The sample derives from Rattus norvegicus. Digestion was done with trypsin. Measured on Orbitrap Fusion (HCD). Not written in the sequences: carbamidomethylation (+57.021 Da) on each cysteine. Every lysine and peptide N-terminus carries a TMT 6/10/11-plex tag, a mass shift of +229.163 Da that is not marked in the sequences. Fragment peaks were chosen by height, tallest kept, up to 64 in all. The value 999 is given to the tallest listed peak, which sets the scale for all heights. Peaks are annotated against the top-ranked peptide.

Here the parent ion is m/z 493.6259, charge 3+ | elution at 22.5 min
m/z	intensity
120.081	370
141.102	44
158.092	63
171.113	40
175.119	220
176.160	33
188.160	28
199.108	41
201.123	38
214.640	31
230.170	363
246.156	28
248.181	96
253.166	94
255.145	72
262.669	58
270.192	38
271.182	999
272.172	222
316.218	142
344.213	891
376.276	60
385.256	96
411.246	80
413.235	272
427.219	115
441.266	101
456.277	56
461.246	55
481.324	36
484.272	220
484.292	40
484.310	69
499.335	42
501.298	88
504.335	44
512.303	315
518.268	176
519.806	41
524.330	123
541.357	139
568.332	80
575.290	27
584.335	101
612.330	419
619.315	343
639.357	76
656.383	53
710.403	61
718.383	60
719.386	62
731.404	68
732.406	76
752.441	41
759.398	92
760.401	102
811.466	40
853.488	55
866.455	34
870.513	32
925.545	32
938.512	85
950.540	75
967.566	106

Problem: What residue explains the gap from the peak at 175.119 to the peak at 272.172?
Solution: Peak-to-peak difference 97.053; matches proline (P), residue mass 97.053.

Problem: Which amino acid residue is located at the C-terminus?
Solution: Arginine (R).

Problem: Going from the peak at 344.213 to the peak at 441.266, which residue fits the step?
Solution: A gap of 97.053 fits proline (P), residue mass 97.053.

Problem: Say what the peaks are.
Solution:
y1 +R	175.119
y2 +P	272.172
y3++ +R	214.640
y4 +I	541.357
y4++	271.182
y5 +D	656.383
y7 +TI	870.513
y8 +P	967.566
y8++	484.292
y9++ +A	519.806
y10++ +P	568.332
b1 +N	344.213
b2 +P	441.266
b3 +A	512.303
b5 +PT	710.403
b7 +ID	938.512
y1-NH3	158.092
y2-NH3	255.145
y3-NH3	411.246
y4-NH3	524.330
y4-NH3++	262.669
y5-NH3	639.357
y6-NH3	752.441
y7-NH3	853.488
y8-NH3	950.540
a1	316.218
a3	484.310
internal PT-CO	171.113
internal PT	199.108
internal IR	270.192
internal PTID	427.219
intact tag	230.170

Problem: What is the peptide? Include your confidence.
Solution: {"NPAPTIDIRPR": "99%"}

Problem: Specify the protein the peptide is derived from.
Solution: Gamma-aminobutyric acid receptor subunit gamma-2 (Gabrg2, P18508), residues 374 to 384.

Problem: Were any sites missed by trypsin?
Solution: Zero.

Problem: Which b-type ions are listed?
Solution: b1, b2, b3, b5 and b7.

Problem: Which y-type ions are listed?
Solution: y1, y2, y3, y4, y5, y7, y8, y9 and y10.